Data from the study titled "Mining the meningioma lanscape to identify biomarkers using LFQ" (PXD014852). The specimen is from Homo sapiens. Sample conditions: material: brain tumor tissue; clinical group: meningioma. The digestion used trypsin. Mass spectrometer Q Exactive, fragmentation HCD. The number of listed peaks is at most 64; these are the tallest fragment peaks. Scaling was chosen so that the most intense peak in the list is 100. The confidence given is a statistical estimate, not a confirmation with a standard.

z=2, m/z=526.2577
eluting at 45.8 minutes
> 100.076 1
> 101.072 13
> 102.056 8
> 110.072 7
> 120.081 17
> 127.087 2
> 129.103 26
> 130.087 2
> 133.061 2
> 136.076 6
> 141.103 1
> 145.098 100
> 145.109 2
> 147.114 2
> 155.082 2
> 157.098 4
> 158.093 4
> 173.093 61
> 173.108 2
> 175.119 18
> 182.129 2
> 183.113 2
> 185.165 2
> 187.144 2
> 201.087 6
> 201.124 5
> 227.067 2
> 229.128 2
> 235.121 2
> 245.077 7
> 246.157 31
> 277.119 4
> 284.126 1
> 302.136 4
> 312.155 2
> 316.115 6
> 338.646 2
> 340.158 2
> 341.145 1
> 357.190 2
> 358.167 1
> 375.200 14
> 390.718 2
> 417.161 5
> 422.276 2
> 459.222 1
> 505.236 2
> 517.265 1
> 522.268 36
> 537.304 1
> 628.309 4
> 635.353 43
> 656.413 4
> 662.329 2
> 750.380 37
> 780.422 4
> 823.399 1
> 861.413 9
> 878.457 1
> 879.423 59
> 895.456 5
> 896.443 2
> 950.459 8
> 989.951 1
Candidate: TAEDLFEAR, probability 99%
PTMs: none; Molecular formula: C45H70N12O17; Mass error: +2.5 ppm; Matched intensity: 79%; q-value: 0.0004; Species: Homo sapiens; Peptide ends: one end was not made by the enzyme
Fragment matches: Imm-E = 102.056; Imm-F = 120.081; a2 = 145.098; b2-H2O = 155.082; y1-NH3 = 158.093; b2 = 173.093; y1 = 175.119; int. AE = 201.087; int. ED-H2O = 227.067; y2-NH3 = 229.128; int. ED = 245.077; y2 = 246.157; int. FE = 277.119; b3-H2O = 284.126; b3 = 302.136; int. AED = 316.115; y3-H2O = 357.190; y3 = 375.200; b4 = 417.161; y4 = 522.268; y5 = 635.353; y6 = 750.380; y7-H2O = 861.413; y7 = 879.423; y8 = 950.459